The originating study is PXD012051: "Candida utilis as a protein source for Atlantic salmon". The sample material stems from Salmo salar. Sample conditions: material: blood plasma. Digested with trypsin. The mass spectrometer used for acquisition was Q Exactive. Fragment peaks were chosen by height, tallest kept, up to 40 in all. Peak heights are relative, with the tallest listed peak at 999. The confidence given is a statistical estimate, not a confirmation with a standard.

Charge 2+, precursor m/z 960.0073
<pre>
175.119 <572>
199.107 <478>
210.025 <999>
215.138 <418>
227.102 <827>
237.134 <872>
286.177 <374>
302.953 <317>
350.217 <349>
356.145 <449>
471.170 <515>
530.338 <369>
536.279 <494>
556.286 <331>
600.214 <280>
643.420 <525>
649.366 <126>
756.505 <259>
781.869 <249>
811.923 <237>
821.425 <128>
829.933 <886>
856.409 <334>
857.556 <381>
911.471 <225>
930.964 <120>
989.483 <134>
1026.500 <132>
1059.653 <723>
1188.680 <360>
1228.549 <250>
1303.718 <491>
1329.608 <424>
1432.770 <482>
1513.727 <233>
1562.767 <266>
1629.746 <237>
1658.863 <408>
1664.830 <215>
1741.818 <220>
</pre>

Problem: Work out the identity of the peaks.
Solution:
mz,ion
175.119,y(1)
530.338,y(4)
643.420,y(5)
756.505,y(6)
857.556,y(7)
1059.653,y(9)
1188.680,y(10)
1303.718,y(11)
1432.770,y(12)
1658.863,y(14)
829.933,y(14)++
821.425,y(14)-NH3++
356.145,internal-PEE
471.170,internal-PEED
600.214,internal-PEEDE

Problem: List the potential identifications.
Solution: LFPEEDETTTILNIKR [almost certain]

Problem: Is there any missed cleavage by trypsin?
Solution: 1, namely after K15.

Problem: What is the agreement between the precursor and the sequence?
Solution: Error in ppm: -2.5 (calculated m/z 960.0097).

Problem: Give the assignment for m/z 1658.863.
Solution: The peak at m/z 1658.863 belongs to y(14), i.e. the last 14 residues (PEEDETTTILNIKR), charge 1+.